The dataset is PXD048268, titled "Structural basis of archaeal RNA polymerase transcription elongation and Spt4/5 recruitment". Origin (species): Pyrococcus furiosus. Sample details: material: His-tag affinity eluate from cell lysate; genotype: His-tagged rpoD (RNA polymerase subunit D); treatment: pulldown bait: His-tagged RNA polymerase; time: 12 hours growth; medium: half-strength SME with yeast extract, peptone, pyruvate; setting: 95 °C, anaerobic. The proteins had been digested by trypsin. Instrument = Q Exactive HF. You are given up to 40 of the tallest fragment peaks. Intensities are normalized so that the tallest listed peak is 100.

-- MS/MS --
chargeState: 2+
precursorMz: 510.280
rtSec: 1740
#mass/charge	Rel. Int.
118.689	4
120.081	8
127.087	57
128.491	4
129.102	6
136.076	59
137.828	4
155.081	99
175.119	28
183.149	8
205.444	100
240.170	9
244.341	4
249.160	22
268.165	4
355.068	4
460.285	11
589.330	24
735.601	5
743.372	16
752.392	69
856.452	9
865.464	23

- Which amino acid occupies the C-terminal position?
  R (arginine).

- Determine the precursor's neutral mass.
  1018.545 Da. Working: subtract the proton mass 1.00728 from the m/z, then multiply by 2.

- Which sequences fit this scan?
  GPIYETLAR (0.99)

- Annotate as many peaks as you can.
  y1 175.12 | y4 460.29 | y5 589.33 | y6 752.39 | b2 155.08 | b3 268.17 | a2 127.09 | a3 240.17 | imm(Y) 136.08

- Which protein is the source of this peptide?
  RNA 2',3'-cyclic phosphodiesterase (PF0027, Q8U4Q3), residues 171 to 179.